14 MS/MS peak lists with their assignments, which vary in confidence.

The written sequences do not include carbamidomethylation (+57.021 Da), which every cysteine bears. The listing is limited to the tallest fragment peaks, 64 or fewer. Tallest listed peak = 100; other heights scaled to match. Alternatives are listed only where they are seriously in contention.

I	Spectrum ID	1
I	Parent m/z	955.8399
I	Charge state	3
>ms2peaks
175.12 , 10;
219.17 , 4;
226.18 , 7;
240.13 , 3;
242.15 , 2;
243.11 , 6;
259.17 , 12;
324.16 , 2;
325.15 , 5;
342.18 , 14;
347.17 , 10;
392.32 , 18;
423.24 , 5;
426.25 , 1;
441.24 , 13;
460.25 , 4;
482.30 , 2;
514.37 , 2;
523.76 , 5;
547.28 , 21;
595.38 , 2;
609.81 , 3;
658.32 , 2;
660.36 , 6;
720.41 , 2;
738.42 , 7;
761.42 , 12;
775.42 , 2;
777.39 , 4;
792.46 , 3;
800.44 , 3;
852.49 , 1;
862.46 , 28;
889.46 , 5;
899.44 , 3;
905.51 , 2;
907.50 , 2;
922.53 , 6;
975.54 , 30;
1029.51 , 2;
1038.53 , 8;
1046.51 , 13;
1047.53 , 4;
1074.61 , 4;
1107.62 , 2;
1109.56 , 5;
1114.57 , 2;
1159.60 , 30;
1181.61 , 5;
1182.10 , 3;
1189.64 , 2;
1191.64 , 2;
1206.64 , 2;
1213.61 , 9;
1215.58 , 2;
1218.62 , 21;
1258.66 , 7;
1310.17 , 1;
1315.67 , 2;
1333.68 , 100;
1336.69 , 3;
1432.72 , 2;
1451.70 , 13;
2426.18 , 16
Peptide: LQEGQTLEFLVASVPKAM(+15.99)DYDLLLR (confidence 0.55) / LQEGQTLEFLVASVP(+15.99)KAMDYDLLLR (confidence 0.35)
Same sequence; the site is what is uncertain.
Protein: Laminin subunit beta-2 (LAMB2, P55268)
Protein positions: 602-626
Protein's organism: Homo sapiens
Peak annotations (first sequence): 175.12 [y1], 242.15 [b2], 514.37 [y4], 792.46 [y6], 862.46 [b16-NH3(2+)], 899.44 [b8], 1046.51 [b9], 1159.60 [b10], 1258.66 [b11], 1333.68 [y11-NH3]

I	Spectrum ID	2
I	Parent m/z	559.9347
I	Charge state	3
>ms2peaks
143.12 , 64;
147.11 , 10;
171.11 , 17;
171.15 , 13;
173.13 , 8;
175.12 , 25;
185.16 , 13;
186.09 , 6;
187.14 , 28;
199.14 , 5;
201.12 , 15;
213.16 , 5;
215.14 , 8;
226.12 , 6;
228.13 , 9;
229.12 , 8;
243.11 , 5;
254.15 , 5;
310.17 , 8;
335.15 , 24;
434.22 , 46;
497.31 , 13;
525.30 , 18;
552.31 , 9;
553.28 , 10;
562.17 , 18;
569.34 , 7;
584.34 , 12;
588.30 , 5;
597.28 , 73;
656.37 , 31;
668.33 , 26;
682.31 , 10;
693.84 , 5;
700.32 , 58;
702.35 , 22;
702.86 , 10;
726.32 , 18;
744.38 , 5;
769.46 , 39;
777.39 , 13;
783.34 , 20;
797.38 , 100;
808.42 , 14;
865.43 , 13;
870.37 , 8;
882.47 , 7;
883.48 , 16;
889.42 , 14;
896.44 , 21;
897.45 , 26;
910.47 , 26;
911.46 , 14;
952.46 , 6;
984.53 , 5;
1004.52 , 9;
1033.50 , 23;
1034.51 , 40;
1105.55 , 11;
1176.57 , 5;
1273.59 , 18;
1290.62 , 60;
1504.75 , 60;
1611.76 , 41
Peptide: LPQVSPADSGEYVCR (confidence 0.99)
PTMs: only the fixed ones
Mass error: -0.3 ppm
Backbone bonds with an ion: 8 of 14
Protein: Basement membrane-specific heparan sulfate proteoglycan core protein (HSPG2, P98160)
Protein positions: 2104-2118
Protein's organism: Homo sapiens
Peak annotations: 175.12 [y1], 335.15 [y2], 434.22 [y3], 497.31 [a5], 525.30 [b5], 597.28 [y4], 726.32 [y5], 783.34 [y6], 808.42 [b8], 870.37 [y7]

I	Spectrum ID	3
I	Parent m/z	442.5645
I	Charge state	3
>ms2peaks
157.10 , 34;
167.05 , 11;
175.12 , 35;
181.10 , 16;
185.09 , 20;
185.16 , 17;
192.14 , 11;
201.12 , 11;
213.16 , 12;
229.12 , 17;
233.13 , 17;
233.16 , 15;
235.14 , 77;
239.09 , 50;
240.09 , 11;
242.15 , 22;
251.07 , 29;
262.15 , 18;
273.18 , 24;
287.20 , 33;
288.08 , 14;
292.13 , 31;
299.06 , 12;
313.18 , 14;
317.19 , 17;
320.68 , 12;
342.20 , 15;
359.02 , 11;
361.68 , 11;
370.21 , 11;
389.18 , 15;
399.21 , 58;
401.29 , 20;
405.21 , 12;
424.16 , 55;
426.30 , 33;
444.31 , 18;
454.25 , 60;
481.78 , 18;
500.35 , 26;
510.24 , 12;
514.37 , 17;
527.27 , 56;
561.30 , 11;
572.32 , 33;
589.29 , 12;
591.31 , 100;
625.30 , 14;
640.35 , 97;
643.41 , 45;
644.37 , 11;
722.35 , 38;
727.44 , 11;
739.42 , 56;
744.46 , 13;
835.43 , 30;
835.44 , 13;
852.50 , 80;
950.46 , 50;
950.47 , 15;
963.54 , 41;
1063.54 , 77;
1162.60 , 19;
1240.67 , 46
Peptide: YVIDLMHHAAR (confidence 0.99)
PTMs: none
Mass error: +0.5 ppm
Backbone bonds with an ion: 9 of 10
Protein: Membrane-associated guanylate kinase, WW and PDZ domain-containing protein 2 (MAGI2, Q86UL8)
Protein positions: 840-850
Protein's organism: Homo sapiens
Peak annotations: 175.12 [y1], 235.14 [a2], 317.19 [y3], 342.20 [internal IDL], 361.68 [y6(2+)], 454.25 [y4], 591.31 [y5], 722.35 [y6], 835.44 [y7], 950.47 [y8], 1063.54 [y9], 1162.60 [y10]

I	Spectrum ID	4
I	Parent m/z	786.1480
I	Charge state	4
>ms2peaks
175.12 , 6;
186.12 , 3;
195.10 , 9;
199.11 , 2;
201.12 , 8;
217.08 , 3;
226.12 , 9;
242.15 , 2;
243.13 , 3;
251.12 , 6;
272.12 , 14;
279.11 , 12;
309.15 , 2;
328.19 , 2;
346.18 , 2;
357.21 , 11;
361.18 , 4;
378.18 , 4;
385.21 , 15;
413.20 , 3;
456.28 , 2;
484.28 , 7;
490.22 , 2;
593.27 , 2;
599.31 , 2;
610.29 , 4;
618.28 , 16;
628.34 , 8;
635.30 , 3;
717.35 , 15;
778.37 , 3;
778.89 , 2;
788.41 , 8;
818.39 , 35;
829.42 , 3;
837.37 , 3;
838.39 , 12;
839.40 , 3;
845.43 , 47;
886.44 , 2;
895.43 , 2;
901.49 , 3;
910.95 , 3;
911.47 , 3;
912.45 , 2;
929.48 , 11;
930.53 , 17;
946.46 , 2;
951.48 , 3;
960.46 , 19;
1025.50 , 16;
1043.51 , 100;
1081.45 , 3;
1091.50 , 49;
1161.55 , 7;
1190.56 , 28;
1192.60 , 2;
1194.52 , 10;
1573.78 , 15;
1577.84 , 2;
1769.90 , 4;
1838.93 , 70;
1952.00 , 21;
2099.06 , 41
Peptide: ETSIELDVHHPPTVTLSIEPQTVQEGER (confidence 0.90)
PTMs: none
Mass error: +0.1 ppm
Backbone bonds with an ion: 10 of 27
Protein: Kin of IRRE-like protein 1 (KIRREL1, Q96J84)
Protein positions: 212-239
Protein's organism: Homo sapiens
Peak annotations: 175.12 [y1], 199.11 [internal PT], 201.12 [internal SI], 226.12 [internal PQ], 243.13 [internal IE], 328.19 [internal LDV], 361.18 [y3], 413.20 [b4-H2O], 490.22 [y4], 618.28 [y5], 717.35 [y6], 818.39 [y7], 946.46 [y8], 1025.50 [y9-H2O], 1043.51 [y9], 1161.55 [b10], 1769.90 [b16], 1838.93 [b17-H2O], 1952.00 [b18-H2O], 2099.06 [b19]

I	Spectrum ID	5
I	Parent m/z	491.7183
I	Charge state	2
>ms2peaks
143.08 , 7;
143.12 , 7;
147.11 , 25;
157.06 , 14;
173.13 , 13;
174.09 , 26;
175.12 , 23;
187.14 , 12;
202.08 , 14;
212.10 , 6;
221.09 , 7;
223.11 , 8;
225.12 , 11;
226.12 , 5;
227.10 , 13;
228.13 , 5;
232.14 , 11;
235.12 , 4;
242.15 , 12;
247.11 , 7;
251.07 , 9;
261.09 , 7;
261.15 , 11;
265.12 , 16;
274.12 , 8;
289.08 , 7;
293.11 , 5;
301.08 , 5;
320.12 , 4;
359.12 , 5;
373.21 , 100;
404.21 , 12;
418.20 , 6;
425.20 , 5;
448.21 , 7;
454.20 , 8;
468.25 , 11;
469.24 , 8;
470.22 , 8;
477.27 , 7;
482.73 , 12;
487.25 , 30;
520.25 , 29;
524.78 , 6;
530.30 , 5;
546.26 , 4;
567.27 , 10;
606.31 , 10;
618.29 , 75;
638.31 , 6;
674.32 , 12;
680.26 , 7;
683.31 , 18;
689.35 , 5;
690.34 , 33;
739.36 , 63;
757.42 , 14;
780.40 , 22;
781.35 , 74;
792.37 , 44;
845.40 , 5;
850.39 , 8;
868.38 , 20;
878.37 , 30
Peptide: NSYMNPEK (confidence 0.99)
PTMs: none
Mass error: -0.5 ppm
Backbone bonds with an ion: 6 of 7
Protein: Neprilysin (MME, P08473)
Protein positions: 738-745
Protein's organism: Homo sapiens
Peak annotations: 147.11 [y1], 174.09 [a2], 202.08 [b2], 373.21 [y3], 469.24 [y4-H2O], 470.22 [y4-NH3], 487.25 [y4], 618.29 [y5], 781.35 [y6], 868.38 [y7]

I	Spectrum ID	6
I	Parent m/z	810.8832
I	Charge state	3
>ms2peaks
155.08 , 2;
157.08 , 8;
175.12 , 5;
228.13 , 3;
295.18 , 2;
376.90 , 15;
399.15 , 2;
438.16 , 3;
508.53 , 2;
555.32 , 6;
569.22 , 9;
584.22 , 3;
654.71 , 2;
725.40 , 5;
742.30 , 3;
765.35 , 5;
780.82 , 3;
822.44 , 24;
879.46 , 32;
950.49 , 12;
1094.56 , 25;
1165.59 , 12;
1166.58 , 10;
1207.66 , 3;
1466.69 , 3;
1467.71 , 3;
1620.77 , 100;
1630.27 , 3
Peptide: unidentified

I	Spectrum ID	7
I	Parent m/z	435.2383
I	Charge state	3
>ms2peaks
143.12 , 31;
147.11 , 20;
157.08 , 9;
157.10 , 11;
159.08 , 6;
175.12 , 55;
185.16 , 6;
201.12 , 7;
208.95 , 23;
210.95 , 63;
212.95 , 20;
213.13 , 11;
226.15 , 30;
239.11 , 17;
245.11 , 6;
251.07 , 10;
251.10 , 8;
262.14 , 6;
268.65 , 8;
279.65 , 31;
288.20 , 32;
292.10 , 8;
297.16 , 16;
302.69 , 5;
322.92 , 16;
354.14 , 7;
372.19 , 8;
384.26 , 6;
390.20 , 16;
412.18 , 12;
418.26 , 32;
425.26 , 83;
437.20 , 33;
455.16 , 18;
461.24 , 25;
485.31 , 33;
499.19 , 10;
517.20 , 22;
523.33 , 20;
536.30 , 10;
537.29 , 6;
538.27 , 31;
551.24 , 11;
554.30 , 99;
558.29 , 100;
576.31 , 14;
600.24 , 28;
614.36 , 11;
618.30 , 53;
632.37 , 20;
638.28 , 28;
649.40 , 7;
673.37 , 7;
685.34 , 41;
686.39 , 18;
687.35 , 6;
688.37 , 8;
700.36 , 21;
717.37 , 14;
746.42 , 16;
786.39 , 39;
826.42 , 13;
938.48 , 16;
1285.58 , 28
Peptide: no peptide assigned

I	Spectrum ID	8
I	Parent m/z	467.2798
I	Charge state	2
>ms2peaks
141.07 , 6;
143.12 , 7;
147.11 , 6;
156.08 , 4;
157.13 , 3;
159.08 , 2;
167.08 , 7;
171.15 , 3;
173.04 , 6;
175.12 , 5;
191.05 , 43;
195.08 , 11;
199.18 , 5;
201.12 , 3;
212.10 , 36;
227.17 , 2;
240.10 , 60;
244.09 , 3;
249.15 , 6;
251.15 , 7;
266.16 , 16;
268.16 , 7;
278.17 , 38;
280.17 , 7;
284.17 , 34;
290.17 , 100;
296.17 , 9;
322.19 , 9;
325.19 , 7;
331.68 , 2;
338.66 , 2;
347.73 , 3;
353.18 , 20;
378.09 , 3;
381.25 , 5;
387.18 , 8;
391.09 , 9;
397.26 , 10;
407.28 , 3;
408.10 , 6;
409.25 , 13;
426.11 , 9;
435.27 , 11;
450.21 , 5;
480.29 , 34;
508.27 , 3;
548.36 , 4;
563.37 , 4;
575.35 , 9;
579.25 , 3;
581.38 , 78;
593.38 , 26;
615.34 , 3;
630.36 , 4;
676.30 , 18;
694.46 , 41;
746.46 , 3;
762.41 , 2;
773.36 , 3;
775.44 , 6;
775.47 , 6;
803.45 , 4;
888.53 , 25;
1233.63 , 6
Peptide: unidentified

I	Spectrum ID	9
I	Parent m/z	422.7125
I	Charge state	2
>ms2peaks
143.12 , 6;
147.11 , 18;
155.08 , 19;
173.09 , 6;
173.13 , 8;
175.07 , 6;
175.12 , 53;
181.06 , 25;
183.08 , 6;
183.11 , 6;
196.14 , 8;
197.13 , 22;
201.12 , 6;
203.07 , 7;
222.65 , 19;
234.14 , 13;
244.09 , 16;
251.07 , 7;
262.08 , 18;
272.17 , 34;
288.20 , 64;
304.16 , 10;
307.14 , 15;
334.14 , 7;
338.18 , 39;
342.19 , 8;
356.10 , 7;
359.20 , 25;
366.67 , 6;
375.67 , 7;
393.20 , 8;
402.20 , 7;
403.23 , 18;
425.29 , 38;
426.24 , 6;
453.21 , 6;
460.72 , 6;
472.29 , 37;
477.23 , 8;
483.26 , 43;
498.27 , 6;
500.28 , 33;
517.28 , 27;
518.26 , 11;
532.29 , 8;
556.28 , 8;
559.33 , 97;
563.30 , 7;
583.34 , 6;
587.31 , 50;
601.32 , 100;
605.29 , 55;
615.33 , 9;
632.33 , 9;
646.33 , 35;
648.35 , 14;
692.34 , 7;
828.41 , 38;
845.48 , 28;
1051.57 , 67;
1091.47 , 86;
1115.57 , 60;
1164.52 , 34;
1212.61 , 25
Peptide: DQELSPR (confidence 0.90)
PTMs: none
Mass error: +2.1 ppm
Backbone bonds with an ion: 5 of 6
Protein: NADH dehydrogenase [ubiquinone] 1 beta subcomplex subunit 6 (NDUFB6, O95139)
Protein positions: 25-31
Protein's organism: Homo sapiens
Peak annotations: 175.12 [y1], 244.09 [b2], 272.17 [y2], 356.10 [b3-NH3], 359.20 [y3], 472.29 [y4], 601.32 [y5]

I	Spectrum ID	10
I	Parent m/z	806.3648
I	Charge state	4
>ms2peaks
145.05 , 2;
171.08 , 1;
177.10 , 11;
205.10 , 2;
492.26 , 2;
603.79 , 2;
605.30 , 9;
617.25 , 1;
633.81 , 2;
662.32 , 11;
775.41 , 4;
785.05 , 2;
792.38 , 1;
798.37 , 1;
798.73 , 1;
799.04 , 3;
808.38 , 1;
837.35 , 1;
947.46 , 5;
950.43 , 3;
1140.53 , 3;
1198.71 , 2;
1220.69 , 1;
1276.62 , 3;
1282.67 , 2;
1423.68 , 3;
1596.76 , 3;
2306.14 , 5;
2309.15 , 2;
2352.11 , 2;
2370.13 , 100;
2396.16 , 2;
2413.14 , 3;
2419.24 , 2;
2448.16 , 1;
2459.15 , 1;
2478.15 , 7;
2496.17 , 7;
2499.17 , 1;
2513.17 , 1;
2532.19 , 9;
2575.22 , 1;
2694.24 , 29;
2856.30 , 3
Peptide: unknown

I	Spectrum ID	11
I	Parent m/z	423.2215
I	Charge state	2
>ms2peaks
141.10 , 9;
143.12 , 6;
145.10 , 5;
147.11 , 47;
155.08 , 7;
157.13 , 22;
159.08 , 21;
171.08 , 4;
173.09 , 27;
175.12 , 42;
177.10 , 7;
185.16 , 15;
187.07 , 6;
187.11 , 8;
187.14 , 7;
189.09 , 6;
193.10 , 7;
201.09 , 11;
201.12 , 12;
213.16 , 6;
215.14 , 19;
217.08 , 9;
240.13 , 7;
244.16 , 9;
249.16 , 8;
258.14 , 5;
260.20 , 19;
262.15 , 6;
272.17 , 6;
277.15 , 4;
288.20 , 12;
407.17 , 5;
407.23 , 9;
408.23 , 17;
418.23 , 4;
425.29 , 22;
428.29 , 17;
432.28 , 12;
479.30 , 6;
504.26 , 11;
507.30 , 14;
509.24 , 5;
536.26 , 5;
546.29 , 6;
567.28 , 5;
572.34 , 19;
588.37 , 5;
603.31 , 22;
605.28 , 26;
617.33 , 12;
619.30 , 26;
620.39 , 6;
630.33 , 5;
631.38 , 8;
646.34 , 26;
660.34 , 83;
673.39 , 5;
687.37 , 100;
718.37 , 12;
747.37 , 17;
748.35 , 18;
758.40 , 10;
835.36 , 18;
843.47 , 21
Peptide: SADGSPALK (confidence 0.90)
PTMs: none
Mass error: -0.7 ppm
Backbone bonds with an ion: 6 of 8
Protein: Glutathione synthetase (GSS, P48637)
Protein positions: 133-141
Protein's organism: Homo sapiens
Peak annotations: 147.11 [y1], 159.08 [b2], 249.16 [y5-H2O(2+)], 260.20 [y2], 428.29 [y4], 572.34 [y6], 687.37 [y7], 758.40 [y8]

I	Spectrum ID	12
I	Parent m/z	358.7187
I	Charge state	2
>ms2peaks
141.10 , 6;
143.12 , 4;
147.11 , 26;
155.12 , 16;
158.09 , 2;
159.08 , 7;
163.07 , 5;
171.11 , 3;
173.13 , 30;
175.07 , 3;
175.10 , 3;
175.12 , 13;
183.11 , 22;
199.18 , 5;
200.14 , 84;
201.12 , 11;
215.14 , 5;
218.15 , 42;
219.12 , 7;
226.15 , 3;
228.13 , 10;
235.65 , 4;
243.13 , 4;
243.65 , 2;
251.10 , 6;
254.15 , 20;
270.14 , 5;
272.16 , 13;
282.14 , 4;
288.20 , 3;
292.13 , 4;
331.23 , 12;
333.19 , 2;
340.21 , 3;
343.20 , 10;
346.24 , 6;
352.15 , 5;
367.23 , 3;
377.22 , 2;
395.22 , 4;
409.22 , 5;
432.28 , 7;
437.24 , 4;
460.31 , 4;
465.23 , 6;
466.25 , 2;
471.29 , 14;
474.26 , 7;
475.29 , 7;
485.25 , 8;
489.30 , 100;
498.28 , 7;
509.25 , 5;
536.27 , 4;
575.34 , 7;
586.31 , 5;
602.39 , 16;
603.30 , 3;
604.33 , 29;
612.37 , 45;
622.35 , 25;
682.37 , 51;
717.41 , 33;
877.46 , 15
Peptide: NLGTIAK (confidence 0.95)
PTMs: none
Mass error: +0.0 ppm
Backbone bonds with an ion: 6 of 6
Peak annotations: 147.11 [y1], 200.14 [a2], 201.12 [y2-NH3], 218.15 [y2], 228.13 [b2], 254.15 [internal LGT-H2O], 272.16 [internal LGT], 331.23 [y3], 343.20 [internal GTIA], 432.28 [y4], 471.29 [y5-H2O], 489.30 [y5], 602.39 [y6]

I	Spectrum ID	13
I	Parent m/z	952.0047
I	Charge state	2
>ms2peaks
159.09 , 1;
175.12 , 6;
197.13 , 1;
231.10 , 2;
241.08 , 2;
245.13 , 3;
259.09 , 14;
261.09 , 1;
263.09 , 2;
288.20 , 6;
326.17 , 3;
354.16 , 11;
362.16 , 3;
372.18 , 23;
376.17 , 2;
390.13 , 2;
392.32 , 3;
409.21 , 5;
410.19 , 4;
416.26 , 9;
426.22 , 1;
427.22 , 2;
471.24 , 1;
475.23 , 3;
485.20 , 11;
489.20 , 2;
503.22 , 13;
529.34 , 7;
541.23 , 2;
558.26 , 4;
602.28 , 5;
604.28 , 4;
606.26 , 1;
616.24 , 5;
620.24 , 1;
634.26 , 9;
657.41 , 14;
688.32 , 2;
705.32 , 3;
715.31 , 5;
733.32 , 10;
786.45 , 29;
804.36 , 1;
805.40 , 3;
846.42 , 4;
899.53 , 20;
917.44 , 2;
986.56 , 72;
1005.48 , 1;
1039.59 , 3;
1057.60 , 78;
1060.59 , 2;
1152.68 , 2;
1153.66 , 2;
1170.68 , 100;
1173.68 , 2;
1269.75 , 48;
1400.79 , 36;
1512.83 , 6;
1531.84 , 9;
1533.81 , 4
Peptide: EELMMVLASLEQLQIR (confidence 0.99)
PTMs: none
Mass error: -0.3 ppm
Backbone bonds with an ion: 14 of 15
Protein: Laminin subunit alpha-5 (LAMA5, O15230)
Protein positions: 1781-1796
Protein's organism: Homo sapiens
Peak annotations: 175.12 [y1], 231.10 [a2], 241.08 [b2-H2O], 245.13 [internal LM], 259.09 [b2], 263.09 [internal MM], 288.20 [y2], 354.16 [b3-H2O], 362.16 [internal MMV], 372.18 [b3], 376.17 [internal LMM], 416.26 [y3], 485.20 [b4-H2O], 503.22 [b4], 529.34 [y4], 606.26 [a5], 634.26 [b5], 657.41 [y5], 715.31 [b6-H2O], 733.32 [b6], 786.45 [y6], 846.42 [b7], 899.53 [y7], 917.44 [b8], 986.56 [y8], 1039.59 [y9-H2O], 1057.60 [y9], 1152.68 [y10-H2O], 1153.66 [y10-NH3], 1170.68 [y10], 1269.75 [y11], 1400.79 [y12], 1531.84 [y13]

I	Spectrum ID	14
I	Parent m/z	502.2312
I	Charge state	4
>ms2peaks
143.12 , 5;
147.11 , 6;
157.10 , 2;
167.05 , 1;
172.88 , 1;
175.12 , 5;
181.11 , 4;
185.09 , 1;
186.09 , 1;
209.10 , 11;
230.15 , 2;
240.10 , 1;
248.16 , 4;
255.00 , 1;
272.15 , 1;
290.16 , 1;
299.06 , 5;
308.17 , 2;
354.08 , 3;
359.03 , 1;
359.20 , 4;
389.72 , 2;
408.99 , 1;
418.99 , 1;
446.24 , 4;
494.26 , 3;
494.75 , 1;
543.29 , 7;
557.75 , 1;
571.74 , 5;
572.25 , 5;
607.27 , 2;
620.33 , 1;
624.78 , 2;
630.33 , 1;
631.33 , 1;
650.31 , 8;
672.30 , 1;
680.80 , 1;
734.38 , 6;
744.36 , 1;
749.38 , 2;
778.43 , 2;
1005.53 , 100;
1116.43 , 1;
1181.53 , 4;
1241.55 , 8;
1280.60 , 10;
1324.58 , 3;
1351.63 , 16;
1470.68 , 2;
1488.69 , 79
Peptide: unidentified

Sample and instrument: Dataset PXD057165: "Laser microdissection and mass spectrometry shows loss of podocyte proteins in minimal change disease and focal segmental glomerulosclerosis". The sample analysed here came from Homo sapiens. Peptides were generated by digestion with trypsin. For these measurements the instrument was Q Exactive.